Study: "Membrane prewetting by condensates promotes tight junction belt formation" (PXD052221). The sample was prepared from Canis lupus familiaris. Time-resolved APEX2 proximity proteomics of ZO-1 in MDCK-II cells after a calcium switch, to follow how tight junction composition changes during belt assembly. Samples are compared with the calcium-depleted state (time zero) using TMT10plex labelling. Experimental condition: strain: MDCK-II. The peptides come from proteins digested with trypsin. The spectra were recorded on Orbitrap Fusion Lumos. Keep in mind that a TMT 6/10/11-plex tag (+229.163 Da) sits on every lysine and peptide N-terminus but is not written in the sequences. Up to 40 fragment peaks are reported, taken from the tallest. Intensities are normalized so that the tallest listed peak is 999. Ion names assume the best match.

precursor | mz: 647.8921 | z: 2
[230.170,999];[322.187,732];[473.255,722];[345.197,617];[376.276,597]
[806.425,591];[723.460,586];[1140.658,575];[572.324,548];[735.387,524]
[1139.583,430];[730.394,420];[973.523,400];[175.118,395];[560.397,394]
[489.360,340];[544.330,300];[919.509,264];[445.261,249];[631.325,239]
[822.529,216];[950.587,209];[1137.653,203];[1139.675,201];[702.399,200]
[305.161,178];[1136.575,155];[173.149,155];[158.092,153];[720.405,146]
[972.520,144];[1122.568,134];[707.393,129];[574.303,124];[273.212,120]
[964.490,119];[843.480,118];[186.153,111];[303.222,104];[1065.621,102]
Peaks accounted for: 376.276 is y1 | 489.360 is y2 | 560.397 is y3 | 723.460 is y4 | 822.529 is y5 | 950.587 is y6 | 345.197 is b1 | 473.255 is b2 | 572.324 is b3 | 735.387 is b4 | 806.425 is b5 | 919.509 is b6 | 445.261 is a2 | 544.330 is a3 | 707.393 is a4 | 230.170 is cleaved tag
Proposed sequence: DQVYALK
P(correct): 99%
Modifications: only the fixed ones
Calculated monoisotopic mass: 1293.7698 Da
Precursor error: -0.1 ppm
Matched intensity: 56%
Cleavages seen: 6 of 6
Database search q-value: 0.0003
From protein: Exportin 7 (XPO7, A0A8I3Q5B5)
Protein positions: 832-838
Observed mass: 1293.770 Da
Residues the ladder does not order: none